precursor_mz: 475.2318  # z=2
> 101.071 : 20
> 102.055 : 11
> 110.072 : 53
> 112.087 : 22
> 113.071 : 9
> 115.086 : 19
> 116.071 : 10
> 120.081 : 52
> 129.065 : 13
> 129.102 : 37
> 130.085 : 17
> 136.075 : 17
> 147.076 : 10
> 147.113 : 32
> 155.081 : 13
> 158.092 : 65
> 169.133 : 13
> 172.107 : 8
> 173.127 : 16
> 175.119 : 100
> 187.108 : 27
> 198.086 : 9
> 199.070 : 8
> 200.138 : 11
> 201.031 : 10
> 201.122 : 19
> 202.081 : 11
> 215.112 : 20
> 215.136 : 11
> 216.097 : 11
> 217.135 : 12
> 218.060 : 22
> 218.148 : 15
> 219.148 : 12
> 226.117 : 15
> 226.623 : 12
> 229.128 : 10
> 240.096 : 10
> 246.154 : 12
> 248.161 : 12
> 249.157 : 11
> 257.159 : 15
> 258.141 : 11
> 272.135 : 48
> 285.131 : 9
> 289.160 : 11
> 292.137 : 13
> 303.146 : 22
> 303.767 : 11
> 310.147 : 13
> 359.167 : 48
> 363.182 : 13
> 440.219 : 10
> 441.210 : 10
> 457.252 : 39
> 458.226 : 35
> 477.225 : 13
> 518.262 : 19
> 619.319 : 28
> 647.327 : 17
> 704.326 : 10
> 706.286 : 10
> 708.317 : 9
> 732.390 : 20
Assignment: GC(+57.02)LTSANAR (confident, 98%)
Calculated monoisotopic mass: 948.4447 Da | Intensity explained: 26% | Backbone bonds with an ion: 5 of 8 | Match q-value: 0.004 | Precursor neutral mass: 948.449 Da | Stretches of unproven order: G1-C2, S5-N7
Interpreted peaks:
ion	m/z
immonium R-NH3	112.087
y1-NH3	158.092
y1	175.119
b2	218.060
y2-NH3	229.128
y2	246.154
a3	303.146
y5	518.262
y6	619.319
y7	732.390

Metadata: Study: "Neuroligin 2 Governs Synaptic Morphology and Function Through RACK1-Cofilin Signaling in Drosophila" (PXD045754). The sample was obtained from Drosophila melanogaster. Recorded for this sample: extract: affinity pull-down. Digestion protease: trypsin. Spectra from Q Exactive, fragmentation method HCD.